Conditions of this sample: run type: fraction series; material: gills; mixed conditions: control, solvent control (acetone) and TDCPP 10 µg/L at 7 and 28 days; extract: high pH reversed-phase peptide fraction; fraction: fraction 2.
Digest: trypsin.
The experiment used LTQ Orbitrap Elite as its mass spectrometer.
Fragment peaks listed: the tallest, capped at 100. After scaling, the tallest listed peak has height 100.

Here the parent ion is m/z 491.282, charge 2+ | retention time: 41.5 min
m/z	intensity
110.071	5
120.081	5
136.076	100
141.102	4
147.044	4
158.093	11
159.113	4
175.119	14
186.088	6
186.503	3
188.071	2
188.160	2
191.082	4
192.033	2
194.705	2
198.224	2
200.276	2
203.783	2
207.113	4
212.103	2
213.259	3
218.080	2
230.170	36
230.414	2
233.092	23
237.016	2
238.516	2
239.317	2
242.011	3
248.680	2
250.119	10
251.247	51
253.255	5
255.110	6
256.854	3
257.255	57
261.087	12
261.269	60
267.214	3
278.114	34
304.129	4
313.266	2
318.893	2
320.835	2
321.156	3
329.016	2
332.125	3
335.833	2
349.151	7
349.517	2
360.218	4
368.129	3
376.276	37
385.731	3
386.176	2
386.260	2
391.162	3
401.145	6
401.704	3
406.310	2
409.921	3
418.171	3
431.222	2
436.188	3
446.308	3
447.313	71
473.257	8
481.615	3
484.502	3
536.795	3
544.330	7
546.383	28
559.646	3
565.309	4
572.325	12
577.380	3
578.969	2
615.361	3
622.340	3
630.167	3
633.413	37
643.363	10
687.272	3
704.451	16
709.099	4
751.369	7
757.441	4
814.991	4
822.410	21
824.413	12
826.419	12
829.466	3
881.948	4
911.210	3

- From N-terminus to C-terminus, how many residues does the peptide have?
  It contains 7 residues.

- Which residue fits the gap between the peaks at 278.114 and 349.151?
  Measured gap 71.037 versus residue mass 71.037: a match to alanine (A).

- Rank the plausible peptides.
  YNASVAK(tmt)
Confidence: fairly high
Close rivals: none

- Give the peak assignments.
  136.076: imm Y; 158.093: int NA-28; 186.088: int NA; 230.170: cleaved tag; 250.119: a2; 261.087: b2-17; 278.114: b2; 321.156: a3; 332.125: b3-17; 349.151: b3; 376.276: y1; 418.171: b4-18; 436.188: b4; 447.313: y2; 546.383: y3; 633.413: y4; 704.451: y5